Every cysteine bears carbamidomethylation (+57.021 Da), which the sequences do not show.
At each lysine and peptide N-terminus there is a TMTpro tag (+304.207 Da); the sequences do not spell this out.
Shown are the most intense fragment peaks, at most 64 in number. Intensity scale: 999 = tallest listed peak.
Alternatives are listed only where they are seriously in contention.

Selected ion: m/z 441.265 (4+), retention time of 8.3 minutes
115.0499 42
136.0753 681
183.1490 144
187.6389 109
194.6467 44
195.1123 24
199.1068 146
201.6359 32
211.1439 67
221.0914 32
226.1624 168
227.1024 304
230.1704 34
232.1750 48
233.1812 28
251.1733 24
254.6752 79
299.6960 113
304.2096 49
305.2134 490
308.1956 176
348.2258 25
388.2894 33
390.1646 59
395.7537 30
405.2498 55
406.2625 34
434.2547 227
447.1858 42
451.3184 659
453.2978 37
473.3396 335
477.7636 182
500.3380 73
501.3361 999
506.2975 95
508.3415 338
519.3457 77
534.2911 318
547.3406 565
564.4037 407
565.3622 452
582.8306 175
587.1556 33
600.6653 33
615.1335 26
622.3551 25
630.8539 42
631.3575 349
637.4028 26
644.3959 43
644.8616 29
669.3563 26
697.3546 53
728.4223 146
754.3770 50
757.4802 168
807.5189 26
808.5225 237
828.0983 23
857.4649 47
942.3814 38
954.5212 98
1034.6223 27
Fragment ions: 451.3184 (y1 +K), 226.1624 (y1²⁺), 508.3415 (y2 +G), 254.6752 (y2²⁺), 565.3622 (y3 +G), 728.4223 (y4 +Y), 857.4649 (y5 +E), 954.5212 (y6 +P), 477.7636 (y6²⁺), 582.8306 (y8²⁺ +PL), 631.3575 (y9²⁺ +P), 501.3361 (b2 +PV), 808.5225 (b5 +PPL), 1034.6223 (b7 +PE), 622.3551 (y9-H2O²⁺), 473.3396 (a2), 115.0499 (GG internal), 183.1490 (PL-CO internal), 195.1123 (PP internal), 199.1068 (PE-CO internal), 211.1439 (PL internal), 221.0914 (YG internal), 227.1024 (PE internal), 308.1956 (PPL internal), 390.1646 (PEY internal), 405.2498 (PPLP internal), 447.1858 (PEYG internal), 534.2911 (PPLPE internal), 697.3546 (PPLPEY internal), 136.0753 (imm(Y)), 305.2134 (whole tag)
Assignment: PVPPLPEYGGK [confident]
Explained intensity: 72%; Bonds covered: 8 of 10; Protein's organism: Homo sapiens; Observed mass: 1761.031 Da; Termini: one end was not made by the enzyme; Order not fixed by the main ion series: P1-V2, P4-L5

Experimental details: Species sampled: Homo sapiens. Conditions of this sample: run type: fraction series; material: spinal cord tissue; extract: high-pH reversed-phase peptide fraction; fraction: 06. Enzymatic digestion was performed using trypsin. Acquisition: HCD on Orbitrap Astral.